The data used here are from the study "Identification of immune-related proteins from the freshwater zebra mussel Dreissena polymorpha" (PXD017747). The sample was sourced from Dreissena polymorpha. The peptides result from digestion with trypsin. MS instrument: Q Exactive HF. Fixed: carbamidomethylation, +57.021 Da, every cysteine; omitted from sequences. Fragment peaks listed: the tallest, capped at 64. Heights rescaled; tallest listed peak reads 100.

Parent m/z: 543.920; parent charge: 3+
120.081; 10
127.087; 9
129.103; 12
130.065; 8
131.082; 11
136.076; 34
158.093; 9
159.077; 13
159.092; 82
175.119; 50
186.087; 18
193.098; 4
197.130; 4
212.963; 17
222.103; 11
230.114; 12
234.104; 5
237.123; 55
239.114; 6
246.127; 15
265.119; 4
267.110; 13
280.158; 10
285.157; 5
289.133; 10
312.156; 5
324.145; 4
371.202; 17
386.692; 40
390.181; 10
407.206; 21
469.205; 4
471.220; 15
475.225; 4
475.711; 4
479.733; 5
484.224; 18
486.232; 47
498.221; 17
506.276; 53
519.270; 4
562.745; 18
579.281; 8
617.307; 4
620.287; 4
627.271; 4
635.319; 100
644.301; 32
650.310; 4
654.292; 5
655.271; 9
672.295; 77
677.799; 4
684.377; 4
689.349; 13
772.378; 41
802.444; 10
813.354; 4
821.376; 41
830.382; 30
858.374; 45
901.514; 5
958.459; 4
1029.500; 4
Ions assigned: y5 (635.319); imm W (159.092); b6 (672.295); y4 (506.276); y1 (175.119); b4 (486.232); b7 (858.374); y6 (772.378); y6^2 (386.692); a6 (644.301); a7 (830.382); y3 (407.206); b9^2 (562.745); b3 (371.202); b8^2 (498.221); y7-17^2 (471.220); int(HE) (267.110); y2-17 (289.133); y3-17 (390.181); y1-17 (158.093); b6-17 (655.271); int(HE-28) (239.114); y7^2 (479.733); int(WH) (324.145); y5-18 (617.307); b4-17 (469.205); y7 (958.459)
Interpretation: RVDDGEWHEVTMR, probability 0.99
Matched intensity: 65%
Protein's organism: Dreissena polymorpha
Precursor neutral mass: 1628.738 Da